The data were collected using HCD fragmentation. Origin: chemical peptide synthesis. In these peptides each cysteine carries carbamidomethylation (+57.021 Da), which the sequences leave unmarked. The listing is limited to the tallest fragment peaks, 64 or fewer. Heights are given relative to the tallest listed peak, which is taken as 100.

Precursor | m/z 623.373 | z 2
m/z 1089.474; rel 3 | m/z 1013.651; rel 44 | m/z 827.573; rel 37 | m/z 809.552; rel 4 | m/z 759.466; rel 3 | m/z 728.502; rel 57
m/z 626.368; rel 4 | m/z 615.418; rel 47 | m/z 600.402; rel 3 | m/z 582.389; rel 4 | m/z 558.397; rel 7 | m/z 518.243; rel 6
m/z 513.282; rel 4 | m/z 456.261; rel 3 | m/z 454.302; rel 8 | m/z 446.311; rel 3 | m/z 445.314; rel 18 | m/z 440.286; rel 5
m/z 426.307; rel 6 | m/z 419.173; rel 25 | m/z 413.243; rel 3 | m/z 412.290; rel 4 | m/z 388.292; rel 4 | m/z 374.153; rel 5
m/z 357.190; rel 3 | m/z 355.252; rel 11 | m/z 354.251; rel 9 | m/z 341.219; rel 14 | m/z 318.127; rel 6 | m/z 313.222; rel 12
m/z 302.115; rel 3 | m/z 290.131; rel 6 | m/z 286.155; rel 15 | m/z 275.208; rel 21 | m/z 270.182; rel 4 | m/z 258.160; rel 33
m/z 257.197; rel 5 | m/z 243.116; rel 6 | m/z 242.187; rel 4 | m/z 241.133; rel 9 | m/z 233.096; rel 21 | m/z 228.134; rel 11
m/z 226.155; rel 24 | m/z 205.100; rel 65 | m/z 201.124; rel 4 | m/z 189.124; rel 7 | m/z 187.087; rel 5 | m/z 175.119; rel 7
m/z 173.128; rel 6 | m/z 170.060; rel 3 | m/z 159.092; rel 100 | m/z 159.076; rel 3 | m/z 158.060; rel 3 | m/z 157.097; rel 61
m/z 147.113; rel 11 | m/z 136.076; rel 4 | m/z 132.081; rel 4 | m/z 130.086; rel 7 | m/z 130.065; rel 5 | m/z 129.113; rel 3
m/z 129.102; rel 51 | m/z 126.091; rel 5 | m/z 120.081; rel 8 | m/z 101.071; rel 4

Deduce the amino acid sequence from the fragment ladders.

Precursor m/z 623.373, charge 2+, neutral mass 1244.731 Da.

For the y series, read from the C-terminus and start from water plus a proton (19.018):
y1 147.113: +128.095 = K
y2 275.208: +128.095 = K
y3 388.292: +113.084 = L/I
y4 445.314: +57.022 = G
y5 558.397: +113.083 = L/I
y6 615.418: +57.021 = G
y7 728.502: +113.084 = L/I
y8 827.573: +99.071 = V
y9 1013.651: +186.078 = W
Difference between MH+ and the last y ion: 232.09 = a gap that fits M + T (order open)

From a start of one proton (1.007), the b ions read from the N-terminal end:
b2 233.096: +232.089 = a gap that fits M + T (order open)
b3 419.173: +186.077 = W
b4 518.243: +99.070 = V

Combined: <gap 232.089>WVLGLGLKK. These steps give only the mass of each gap. L is written for L/I.

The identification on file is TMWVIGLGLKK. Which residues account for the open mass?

232.089: TM, 232.088 by calculation
Calculated mass 1244.732 Da; observed 1244.731 Da.

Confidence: 0.99
Annotated peaks:
159.092: immonium W
205.100: a2
728.502: y7
129.102: y1-18
615.418: y6
1013.651: y9
827.573: y8
258.160: int(WV-28)
419.173: b3
233.096: b2
275.208: y2
445.314: y4
286.155: int(WV)
341.219: int(IGLG)
228.134: int(GLG)
147.113: y1
558.397: y5
130.086: y1-17
318.127: int(MW)
290.131: int(MW-28)
518.243: b4
257.197: y2-18
242.187: int(LK)
388.292: y3
412.290: int(LGLK)
270.182: int(VIG)
456.261: int(WVIG)